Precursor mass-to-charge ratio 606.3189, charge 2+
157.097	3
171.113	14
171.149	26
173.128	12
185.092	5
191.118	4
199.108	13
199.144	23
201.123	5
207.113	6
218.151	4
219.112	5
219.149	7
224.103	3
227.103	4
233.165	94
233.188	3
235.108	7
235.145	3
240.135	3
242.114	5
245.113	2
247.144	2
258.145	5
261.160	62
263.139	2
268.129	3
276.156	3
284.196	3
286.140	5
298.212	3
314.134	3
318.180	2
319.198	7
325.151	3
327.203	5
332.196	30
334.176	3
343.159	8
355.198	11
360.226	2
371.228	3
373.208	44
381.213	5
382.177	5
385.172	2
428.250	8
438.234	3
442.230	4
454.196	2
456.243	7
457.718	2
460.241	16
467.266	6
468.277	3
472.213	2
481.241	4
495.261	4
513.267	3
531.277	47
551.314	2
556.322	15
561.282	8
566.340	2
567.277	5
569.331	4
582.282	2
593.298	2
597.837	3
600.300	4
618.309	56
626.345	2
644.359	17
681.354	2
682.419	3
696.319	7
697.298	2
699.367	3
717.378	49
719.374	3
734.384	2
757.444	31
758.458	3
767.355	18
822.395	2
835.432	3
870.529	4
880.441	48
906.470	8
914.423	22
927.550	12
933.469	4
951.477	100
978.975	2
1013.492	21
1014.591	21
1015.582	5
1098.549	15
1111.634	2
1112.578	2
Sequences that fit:
1. LFAYVGTSPEK (0.99)
Modifications: none
Molecular formula: C57H86N12O17
Bond coverage: 9 of 10
Measured neutral mass: 1210.623 Da
Order taken from the database: E10-K11
Ions assigned: 157.097 -> internal-VG; 185.092 -> internal-SP; 191.118 -> internal-FA-CO; 207.113 -> internal-AY-CO; 219.112 -> internal-FA; 227.103 -> internal-PE; 233.165 -> a2; 235.108 -> internal-AY; 235.145 -> internal-YV-CO; 258.145 -> y2-H2O; 261.160 -> b2; 263.139 -> internal-YV; 276.156 -> y2; 314.134 -> internal-SPE; 332.196 -> b3; 334.176 -> internal-AYV; 355.198 -> y3-H2O; 373.208 -> y3; 382.177 -> internal-FAY; 442.230 -> y4-H2O; 460.241 -> y4; 467.266 -> a4; 481.241 -> internal-FAYV; 495.261 -> b4; 561.282 -> y5; 600.300 -> y6-H2O; 618.309 -> y6; 699.367 -> y7-H2O; 717.378 -> y7; 734.384 -> b7-H2O; 880.441 -> y8; 933.469 -> y9-H2O; 951.477 -> y9; 1098.549 -> y10
Probably mixed in: TPSGIIIPDTAK (2+), giving 199.108 -> b2; 218.151 -> y2; 286.140 -> b3; 319.198 -> y3; 343.159 -> b4; 456.243 -> b5; 531.277 -> y5; 569.331 -> b6; 644.359 -> y6; 757.444 -> y7; 870.529 -> y8; 927.550 -> y9; 1111.634 -> y11

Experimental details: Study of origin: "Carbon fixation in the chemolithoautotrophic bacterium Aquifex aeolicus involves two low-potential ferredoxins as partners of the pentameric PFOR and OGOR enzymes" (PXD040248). Organism: Aquifex aeolicus. Sample details: strain: VF5; material: cells; medium: SME mineral medium with H2/CO2 and thiosulfate; time: late exponential phase; extract: soluble fraction. Proteolytic enzyme: trypsin. Instrument and fragmentation method: Q Exactive, HCD.